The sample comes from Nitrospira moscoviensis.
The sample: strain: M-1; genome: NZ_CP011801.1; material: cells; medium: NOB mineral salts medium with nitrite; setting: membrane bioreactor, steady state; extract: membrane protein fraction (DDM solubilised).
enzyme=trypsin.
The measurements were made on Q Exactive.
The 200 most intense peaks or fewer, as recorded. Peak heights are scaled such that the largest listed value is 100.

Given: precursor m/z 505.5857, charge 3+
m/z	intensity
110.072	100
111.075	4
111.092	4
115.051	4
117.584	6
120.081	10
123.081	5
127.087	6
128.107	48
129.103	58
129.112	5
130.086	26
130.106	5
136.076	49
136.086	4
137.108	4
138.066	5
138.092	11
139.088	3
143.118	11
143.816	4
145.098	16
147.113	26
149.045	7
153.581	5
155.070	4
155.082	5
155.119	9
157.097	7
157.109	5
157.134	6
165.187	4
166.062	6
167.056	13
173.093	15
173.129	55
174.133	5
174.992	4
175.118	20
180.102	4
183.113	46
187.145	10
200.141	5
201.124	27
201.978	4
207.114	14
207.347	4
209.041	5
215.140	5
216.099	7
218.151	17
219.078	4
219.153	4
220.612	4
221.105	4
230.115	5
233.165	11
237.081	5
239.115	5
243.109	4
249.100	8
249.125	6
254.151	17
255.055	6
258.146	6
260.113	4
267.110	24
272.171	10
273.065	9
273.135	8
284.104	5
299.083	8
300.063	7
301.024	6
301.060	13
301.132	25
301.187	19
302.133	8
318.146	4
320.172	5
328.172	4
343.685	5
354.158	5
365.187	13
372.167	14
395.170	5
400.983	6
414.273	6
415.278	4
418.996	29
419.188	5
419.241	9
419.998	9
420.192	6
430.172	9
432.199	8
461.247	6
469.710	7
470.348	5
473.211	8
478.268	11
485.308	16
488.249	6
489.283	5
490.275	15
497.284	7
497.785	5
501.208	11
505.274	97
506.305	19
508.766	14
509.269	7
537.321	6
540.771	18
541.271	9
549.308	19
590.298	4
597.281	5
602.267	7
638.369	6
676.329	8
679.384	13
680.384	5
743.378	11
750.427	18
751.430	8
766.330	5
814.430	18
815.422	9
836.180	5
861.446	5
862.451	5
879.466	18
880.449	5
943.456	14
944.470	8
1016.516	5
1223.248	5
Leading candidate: VTAYHEAGHALM(ox)AK 0.99
Formula: C66H103N19O20S; Precursor error: +0.3 ppm; Backbone bonds with an ion: 11 of 13; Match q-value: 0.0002; Protein: ATP-dependent zinc metalloprotease FtsH (ftsH, A0A0K2GB75); Taxon: Nitrospira moscoviensis; Measured neutral mass: 1513.735 Da
Fragment ions:
mz,ion
147.113,y1
218.151,y2
365.187,y3
478.268,y4
549.308,y5
343.685,y6^2
743.378,y7
814.430,y8
943.456,y9
540.771,y10^2
201.124,b2
129.103,y1-H2O
130.086,y1-NH3
200.141,y2-H2O
301.187,y3-CH4SO
414.273,y4-CH4SO
461.247,y4-NH3
485.308,y5-CH4SO
750.427,y8-CH4SO
879.466,y9-CH4SO
508.766,y10-CH4SO^2
183.113,b2-H2O
254.151,b3-H2O
173.129,a2
372.167,internal AYH
395.170,internal HEAG
430.172,internal YHE
473.211,internal TAYH
501.208,internal AYHE
110.072,imm H
136.076,imm Y
111.075,imm H isotope
130.106,y1-H2O isotope
174.133,a2 isotope
219.153,y2 isotope
509.269,y10-CH4SO^2 isotope
541.271,y10^2 isotope
751.430,y8-CH4SO isotope